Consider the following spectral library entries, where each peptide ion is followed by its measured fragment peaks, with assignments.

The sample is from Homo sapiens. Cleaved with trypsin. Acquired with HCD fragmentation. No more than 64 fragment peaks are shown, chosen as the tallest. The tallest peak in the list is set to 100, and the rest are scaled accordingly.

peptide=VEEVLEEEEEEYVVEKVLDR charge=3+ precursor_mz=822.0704
129.10	11	?
136.08	12	immonium Y
147.11	6	?
175.12	37	y1
183.11	10	?
185.16	7	internal VL-CO
201.12	83	a2
211.11	7	b2-H2O
213.09	8	?
213.16	9	internal VL
215.14	11	internal LE-CO
229.12	100	b2
231.10	10	internal EE-CO
241.08	25	internal EE-H2O
243.13	25	internal LE
244.21	7	?
259.09	61	internal EE
268.16	6	?
272.17	12	?
288.20	12	?
290.15	9	y2
312.16	7	?
340.15	10	b3-H2O
352.11	10	?
358.16	91	b3
370.13	14	internal EEE-H2O
372.18	10	internal LEE
388.13	24	internal EEE
389.24	7	?
403.23	19	y3
415.23	10	?
457.23	13	b4
471.25	8	internal EEVL
481.16	6	?
499.17	10	?
502.30	15	y4
517.18	9	internal EEEE
619.79	6	?
630.26	6	?
630.39	25	y5
689.86	8	y11 2+
755.38	7	?
759.31	6	?
759.44	41	y6
858.50	53	y7
874.43	8	y14-H2O 2+
883.43	10	y14 2+
929.94	5	?
938.95	9	y15-H2O 2+
947.95	6	y15 2+
957.57	41	y8
1004.49	19	y16 2+
1100.54	7	?
1100.95	6	?
1119.05	8	?
1120.64	35	y9
1238.58	9	?
1249.68	17	y10
1356.65	5	?
1378.73	24	y11
1507.77	13	y12
1508.78	14	y12 13C
1636.82	11	y13
1765.87	9	?
Conf.: confident